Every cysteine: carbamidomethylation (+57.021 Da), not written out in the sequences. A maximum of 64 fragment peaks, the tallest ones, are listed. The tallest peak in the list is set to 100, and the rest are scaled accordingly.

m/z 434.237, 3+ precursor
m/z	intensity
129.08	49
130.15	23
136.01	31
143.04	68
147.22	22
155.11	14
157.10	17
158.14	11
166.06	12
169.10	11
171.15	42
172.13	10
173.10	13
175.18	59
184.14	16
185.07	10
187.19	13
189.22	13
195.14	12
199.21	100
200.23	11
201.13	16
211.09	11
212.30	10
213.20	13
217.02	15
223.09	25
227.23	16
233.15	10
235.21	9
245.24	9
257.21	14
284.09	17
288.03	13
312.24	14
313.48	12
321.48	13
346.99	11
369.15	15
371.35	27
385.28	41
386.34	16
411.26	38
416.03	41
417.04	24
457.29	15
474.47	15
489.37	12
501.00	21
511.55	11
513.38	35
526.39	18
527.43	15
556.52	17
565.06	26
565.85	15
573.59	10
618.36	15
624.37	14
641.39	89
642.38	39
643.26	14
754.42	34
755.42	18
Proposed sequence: KQQKEQEQVR [0.95]
Modified residues: none; Formula: C53H93N19O19; Calculated monoisotopic mass: 1299.6895 Da; Matched intensity: 13%; Taxon: Homo sapiens
Peak labels:
129.08  b2^2
175.18  y1
385.28  b3
513.38  b4

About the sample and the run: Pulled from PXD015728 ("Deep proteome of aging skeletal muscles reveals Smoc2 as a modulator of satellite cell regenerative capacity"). The sample was obtained from Homo sapiens. Proteins were subjected to digestion with trypsin. Tandem mass spectra were obtained on Orbitrap Fusion Lumos. Expect fragment mass errors of up to 0.5 m/z.